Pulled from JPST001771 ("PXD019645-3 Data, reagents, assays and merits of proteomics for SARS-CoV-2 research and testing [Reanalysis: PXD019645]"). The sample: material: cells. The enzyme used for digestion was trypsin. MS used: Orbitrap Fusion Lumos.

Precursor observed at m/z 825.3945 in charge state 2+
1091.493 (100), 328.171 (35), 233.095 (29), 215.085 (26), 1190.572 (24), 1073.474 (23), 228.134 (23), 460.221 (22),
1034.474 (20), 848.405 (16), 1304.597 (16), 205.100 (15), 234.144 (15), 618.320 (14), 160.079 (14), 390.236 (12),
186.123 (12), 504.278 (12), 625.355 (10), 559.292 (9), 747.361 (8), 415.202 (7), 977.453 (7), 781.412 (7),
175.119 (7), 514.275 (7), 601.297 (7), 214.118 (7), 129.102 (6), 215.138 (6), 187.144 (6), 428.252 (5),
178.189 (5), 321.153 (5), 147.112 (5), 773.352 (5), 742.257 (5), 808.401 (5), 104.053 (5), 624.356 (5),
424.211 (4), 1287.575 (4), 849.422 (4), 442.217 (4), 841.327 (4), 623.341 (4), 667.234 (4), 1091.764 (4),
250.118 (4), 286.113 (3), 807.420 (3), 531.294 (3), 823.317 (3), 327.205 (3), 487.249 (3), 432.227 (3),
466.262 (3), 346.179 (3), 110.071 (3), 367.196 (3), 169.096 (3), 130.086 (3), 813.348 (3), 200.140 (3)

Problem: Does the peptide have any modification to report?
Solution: No.

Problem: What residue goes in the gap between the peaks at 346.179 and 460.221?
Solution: The spacing comes out at 114.042. That corresponds to asparagine (N), residue mass 114.043.

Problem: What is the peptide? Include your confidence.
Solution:
* MTLNVGGETENNGVSK 0.99

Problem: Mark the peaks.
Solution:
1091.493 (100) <y11>, 328.171 (35) <b3-H2O>, 233.095 (29) <b2>, 215.085 (26) <b2-H2O>, 1190.572 (24) <y12>, 1073.474 (23) <y11-H2O>, 228.134 (23) <internal LN>, 460.221 (22) <b4>,
1034.474 (20) <y10>, 848.405 (16) <y8>, 1304.597 (16) <y13>, 205.100 (15) <a2>, 234.144 (15) <y2>, 618.320 (14) <y6>, 160.079 (14) <none>, 390.236 (12) <y4>,
186.123 (12) <internal NV-CO>, 504.278 (12) <y5>, 625.355 (10) <none>, 559.292 (9) <b5>, 747.361 (8) <y7>, 415.202 (7) <none>, 977.453 (7) <y9>, 781.412 (7) <none>,
175.119 (7) <none>, 514.275 (7) <none>, 601.297 (7) <y6-NH3>, 214.118 (7) <internal NV>, 129.102 (6) <y1-H2O>, 215.138 (6) <internal TL>, 187.144 (6) <internal TL-CO>, 428.252 (5) <internal TLNV>,
178.189 (5) <none>, 321.153 (5) <none>, 147.112 (5) <y1>, 773.352 (5) <none>, 742.257 (5) <none>, 808.401 (5) <none>, 104.053 (5) <imm M>, 624.356 (5) <none>,
424.211 (4) <none>, 1287.575 (4) <y13-NH3>, 849.422 (4) <none>, 442.217 (4) <b4-H2O>, 841.327 (4) <none>, 623.341 (4) <none>, 667.234 (4) <none>, 1091.764 (4) <none>,
250.118 (4) <none>, 286.113 (3) <internal NNG>, 807.420 (3) <none>, 531.294 (3) <a5>, 823.317 (3) <none>, 327.205 (3) <none>, 487.249 (3) <y5-NH3>, 432.227 (3) <a4>,
466.262 (3) <none>, 346.179 (3) <b3>, 110.071 (3) <none>, 367.196 (3) <none>, 169.096 (3) <none>, 130.086 (3) <y1-NH3>, 813.348 (3) <none>, 200.140 (3) <internal LN-CO>

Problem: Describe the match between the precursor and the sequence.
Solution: That is an error of +1.1 ppm, since the calculated m/z is 825.3936.